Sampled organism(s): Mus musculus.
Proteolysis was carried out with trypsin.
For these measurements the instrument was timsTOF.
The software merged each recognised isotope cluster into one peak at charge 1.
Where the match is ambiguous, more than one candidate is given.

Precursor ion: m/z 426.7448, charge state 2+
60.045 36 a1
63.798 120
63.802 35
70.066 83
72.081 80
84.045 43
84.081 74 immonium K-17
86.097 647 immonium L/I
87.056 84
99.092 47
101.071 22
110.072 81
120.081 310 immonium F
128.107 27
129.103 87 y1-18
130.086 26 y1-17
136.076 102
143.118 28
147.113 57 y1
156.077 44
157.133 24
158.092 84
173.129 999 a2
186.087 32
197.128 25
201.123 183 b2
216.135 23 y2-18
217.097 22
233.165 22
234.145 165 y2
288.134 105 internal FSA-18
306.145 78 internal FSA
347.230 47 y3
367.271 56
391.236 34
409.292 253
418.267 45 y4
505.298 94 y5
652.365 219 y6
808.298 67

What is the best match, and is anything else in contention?
SLFSAISK 99%